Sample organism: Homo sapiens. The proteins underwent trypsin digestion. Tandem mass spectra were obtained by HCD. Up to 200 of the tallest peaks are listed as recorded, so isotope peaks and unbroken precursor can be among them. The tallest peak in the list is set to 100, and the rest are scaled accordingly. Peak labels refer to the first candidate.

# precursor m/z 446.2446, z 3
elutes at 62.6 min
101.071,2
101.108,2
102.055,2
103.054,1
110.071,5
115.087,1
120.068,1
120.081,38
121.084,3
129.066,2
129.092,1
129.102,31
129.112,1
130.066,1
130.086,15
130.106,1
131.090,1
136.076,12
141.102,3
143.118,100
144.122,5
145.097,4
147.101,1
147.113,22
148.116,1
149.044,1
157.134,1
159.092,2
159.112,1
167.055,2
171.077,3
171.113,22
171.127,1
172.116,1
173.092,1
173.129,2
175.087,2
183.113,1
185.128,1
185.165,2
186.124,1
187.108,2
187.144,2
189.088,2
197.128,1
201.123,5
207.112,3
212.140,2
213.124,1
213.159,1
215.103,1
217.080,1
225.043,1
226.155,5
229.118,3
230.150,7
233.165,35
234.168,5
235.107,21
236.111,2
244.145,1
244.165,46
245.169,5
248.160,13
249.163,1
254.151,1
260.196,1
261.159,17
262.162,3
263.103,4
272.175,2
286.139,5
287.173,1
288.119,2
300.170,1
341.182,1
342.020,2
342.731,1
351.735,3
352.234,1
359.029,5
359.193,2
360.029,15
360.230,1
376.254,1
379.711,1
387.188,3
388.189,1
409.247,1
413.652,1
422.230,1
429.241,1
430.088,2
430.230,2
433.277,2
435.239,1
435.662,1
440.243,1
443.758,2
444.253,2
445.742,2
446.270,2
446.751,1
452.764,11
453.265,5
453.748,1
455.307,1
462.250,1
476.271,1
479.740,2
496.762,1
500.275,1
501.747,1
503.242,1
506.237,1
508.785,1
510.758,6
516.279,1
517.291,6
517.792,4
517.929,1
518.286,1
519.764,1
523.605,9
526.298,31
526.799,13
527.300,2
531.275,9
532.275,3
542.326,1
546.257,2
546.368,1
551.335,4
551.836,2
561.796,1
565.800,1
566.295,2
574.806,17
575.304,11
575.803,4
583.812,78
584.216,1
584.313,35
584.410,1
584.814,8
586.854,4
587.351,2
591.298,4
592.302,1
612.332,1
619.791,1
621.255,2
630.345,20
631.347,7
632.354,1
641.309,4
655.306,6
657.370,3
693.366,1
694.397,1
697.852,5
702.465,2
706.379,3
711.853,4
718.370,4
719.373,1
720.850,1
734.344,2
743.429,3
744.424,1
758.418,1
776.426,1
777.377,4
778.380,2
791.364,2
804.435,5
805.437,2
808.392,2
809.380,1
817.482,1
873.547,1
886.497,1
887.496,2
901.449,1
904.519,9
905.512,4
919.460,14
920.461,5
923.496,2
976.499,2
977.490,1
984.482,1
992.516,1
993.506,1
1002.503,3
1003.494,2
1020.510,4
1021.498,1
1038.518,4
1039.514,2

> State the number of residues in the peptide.
The peptide is 12 residues long.

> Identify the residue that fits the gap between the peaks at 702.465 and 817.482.
Gap 115.017: aspartate (D), residue mass 115.027.

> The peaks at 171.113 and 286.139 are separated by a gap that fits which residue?
Observed difference: 115.026. Matching residue: aspartate (D). Residue mass: 115.027.

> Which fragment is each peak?
101.108 [imm(K)], 120.081 [imm(F)], 121.084 [imm(F) 13C], 129.102 [y1-H2O], 129.112 [imm(R)], 130.086 [y1-NH3], 131.090 [y1-NH3 13C], 143.118 [a2], 144.122 [a2 13C], 147.113 [y1], 148.116 [y1 13C], 171.113 [b2], 172.116 [b2 13C], 186.124 [int. GK], 201.123 [int. LD-CO], 207.112 [int. FS-CO], 229.118 [int. LD], 230.150 [y2-H2O], 235.107 [int. FS], 236.111 [int. FS 13C], 248.160 [y2], 249.163 [y2 13C], 263.103 [int. DF], 286.139 [b3], 287.173 [int. GKT], 342.731 [y6-H2O^2], 351.735 [y6^2], 352.234 [y6^2 13C], 376.254 [y3], 409.247 [y7^2], 433.277 [y4], 440.243 [precursor-H2O^3], 443.758 [y8-H2O^2], 444.253 [y8-NH3^2], 452.764 [y8^2], 453.265 [y8^2 13C], 455.307 [int. RIGK], 506.237 [int. FSDR], 517.291 [y9-H2O^2], 517.792 [y9-H2O^2 13C], 526.298 [y9^2], 526.799 [y9^2 13C], 527.300 [y9^2 13C2], 574.806 [y10-H2O^2], 575.304 [y10-H2O^2 13C], 575.803 [y10-H2O^2 13C2], 583.812 [y10^2], 584.313 [y10^2 13C], 584.814 [y10^2 13C2], 702.465 [y6], 791.364 [b7], 817.482 [y7], 887.496 [y8-NH3], 904.519 [y8]

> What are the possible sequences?
GLDFSDRIGKTK
Match confidence: almost certain
Likely interfering peptide: FLVTADPK, charge 2, m/z 445.75; its peaks: 244.165 [y2], 261.159 [b2], 359.193 [y3], 360.230 [b3], 430.230 [y4], 531.275 [y5], 630.345 [y6], 743.429 [y7]